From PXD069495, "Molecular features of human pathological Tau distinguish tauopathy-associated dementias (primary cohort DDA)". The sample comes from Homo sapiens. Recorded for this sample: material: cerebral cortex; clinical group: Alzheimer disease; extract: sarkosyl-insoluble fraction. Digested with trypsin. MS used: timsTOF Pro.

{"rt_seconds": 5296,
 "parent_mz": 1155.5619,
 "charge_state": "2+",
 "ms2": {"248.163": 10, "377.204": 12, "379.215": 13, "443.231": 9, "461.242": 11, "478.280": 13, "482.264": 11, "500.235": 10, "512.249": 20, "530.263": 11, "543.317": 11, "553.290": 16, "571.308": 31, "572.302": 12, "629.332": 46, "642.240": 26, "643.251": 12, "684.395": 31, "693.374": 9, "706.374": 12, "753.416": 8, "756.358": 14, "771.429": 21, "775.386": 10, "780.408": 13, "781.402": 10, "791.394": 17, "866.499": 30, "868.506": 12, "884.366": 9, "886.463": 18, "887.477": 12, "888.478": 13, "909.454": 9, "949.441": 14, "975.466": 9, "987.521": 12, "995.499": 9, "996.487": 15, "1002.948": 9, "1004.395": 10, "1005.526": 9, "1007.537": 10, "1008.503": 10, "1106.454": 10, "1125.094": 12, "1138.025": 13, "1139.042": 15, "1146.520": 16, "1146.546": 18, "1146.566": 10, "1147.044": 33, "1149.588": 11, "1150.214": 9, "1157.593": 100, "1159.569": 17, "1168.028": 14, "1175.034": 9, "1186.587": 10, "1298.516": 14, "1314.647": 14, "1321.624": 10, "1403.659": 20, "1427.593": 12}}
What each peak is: [(248.163, "y2"), (377.204, "y3"), (482.264, "b5-H2O"), (543.317, "a6"), (553.290, "b6-H2O"), (571.308, "b6"), (642.240, "y5"), (684.395, "b7"), (753.416, "b8-H2O"), (771.429, "b8"), (866.499, "b9-H2O"), (884.366, "y7"), (949.441, "y16^2"), (1004.395, "y8-NH3"), (1146.546, "precursor-H2O^2"), (1147.044, "precursor-NH3^2"), (1298.516, "y10")]
Ranked matches:
1. DALLSALSIQNYHLEC(triox)NETK 40%